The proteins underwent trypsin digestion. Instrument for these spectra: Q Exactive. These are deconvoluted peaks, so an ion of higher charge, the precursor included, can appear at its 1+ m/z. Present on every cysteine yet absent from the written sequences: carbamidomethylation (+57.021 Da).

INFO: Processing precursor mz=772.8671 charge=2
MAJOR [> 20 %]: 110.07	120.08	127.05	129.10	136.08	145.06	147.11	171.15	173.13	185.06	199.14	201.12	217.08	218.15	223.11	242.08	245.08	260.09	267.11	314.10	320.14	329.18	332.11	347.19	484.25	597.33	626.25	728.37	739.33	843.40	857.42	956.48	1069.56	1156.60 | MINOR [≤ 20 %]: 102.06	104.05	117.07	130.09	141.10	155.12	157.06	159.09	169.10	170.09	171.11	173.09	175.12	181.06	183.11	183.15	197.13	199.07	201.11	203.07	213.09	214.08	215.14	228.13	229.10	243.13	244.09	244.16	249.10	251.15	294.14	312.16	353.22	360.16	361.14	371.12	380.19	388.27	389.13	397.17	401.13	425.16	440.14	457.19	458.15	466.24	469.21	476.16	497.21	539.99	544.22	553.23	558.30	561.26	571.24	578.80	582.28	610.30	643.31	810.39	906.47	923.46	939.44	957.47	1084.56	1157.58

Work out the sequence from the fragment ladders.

Precursor record: m/z 772.8671 | charge 2+ | neutral mass 1543.720 Da.

The y ions, taken from the C-terminus, build up from water plus a proton (19.018):
y1 147.11: +128.09 = K
y2 218.15: +71.04 = A
y3 347.19: +129.04 = E
y4 484.25: +137.06 = H
y5 597.33: +113.08 = L/I
y6 728.37: +131.04 = M
y7 843.40: +115.03 = D
y8 956.48: +113.08 = L/I
y9 1069.56: +113.08 = L/I
y10 1156.60: +87.04 = S
Subtract the last y ion from the whole peptide (MH+): 388.13 = a stretch of undetermined residues

b ladder as read from the N-terminus, with a proton (1.007) as the base:
b2 145.06: +144.05 = a mass that would fit G + S
b3 260.09: +115.03 = D
b4 389.13: +129.04 = E
b5 476.16: +87.03 = S

Sequence with mass gaps: {144.05}DESLLDMLHEAK. Mass does not tell L from I, so L stands for either.

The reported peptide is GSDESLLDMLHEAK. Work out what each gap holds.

144.05 Da is GS, whose residues add up to 144.053.
Its calculated mass is 1543.719 Da, and the precursor gives 1543.720.

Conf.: secure, 99%
Labelled peaks:
102.06  imm E
104.05  imm M
110.07  imm H
117.07  a_2
127.05  b_2-18
129.10  y_1-18
130.09  y_1-17
145.06  b_2
147.11  y_1
185.06  int(SD-18)
199.07  int(ES-18)
201.12  y_2-17
203.07  int(SD)
217.08  int(ES)
218.15  y_2
242.08  b_3-18
245.08  int(DE)
249.10  int(HE-18)
251.15  int(LH)
260.09  b_3
267.11  int(HE)
314.10  int(SDE-18)
329.18  y_3-18
332.11  int(SDE)
347.19  y_3
360.16  int(LDM)
361.14  a_4
371.12  b_4-18
380.19  int(LHE)
389.13  b_4
458.15  b_5-18
466.24  y_4-18
476.16  b_5
484.25  y_4
497.21  int(DMLH)
571.24  b_6-18
578.80  y_10(2+)
597.33  y_5
728.37  y_6
843.40  y_7
939.44  y_8-17
956.48  y_8
1069.56  y_9
1156.60  y_10